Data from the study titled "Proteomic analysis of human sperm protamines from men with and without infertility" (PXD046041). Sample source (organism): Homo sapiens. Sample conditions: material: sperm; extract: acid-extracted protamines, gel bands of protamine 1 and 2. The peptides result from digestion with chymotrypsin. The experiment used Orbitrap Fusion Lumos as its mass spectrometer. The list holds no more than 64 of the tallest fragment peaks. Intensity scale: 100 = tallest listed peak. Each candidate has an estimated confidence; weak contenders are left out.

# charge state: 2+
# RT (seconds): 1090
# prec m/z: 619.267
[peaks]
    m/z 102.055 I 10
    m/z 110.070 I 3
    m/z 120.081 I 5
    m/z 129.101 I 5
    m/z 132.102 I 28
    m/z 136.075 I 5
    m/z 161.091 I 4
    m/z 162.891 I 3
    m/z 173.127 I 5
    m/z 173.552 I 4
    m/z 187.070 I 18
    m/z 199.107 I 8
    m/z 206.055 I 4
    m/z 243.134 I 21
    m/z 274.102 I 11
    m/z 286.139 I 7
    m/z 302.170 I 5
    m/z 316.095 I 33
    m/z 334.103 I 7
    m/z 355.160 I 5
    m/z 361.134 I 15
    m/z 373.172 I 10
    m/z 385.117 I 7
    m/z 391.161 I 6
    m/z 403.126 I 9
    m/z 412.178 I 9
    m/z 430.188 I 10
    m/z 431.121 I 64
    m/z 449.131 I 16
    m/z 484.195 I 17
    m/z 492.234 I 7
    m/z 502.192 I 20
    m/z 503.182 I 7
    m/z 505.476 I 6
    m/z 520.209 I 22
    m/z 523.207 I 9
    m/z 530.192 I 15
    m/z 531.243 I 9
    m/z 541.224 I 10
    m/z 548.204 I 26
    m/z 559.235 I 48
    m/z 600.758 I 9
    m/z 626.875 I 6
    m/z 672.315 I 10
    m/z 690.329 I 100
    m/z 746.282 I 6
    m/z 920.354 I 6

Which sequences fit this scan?
EGM[Oxidation]DVPTSSGEL
Reliability: near certain, 99%
Runners-up: n/a

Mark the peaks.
{"a(1)+": 102.06, "y(1)+": 132.10, "b(2)+": 187.07, "internal PT": 199.11, "y(2)-H2O+": 243.13, "internal SGE": 274.10, "internal PTS": 286.14, "b(3)-H2O+": 316.10, "b(3)+": 334.10, "internal SSGE": 361.13, "internal PTSS": 373.17, "b(4)-H2O+": 431.12, "b(4)+": 449.13, "y(5)+": 492.23, "a(5)+": 520.21, "b(5)-H2O+": 530.19, "b(5)+": 548.20, "internal PTSSGE": 559.24, "y(7)-H2O+": 672.32, "y(7)+": 690.33, "b(9)+": 920.35}

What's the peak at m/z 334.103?
The signal at m/z 334.103 is annotated b(3)+: the first 3 residues (EGM), charge 1+.

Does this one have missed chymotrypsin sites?
It has none.

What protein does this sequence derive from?
Pepsin A (PGA, P00791, Sus scrofa), residues 346 to 357.

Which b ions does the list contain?
b2, b3, b4, b5 and b9.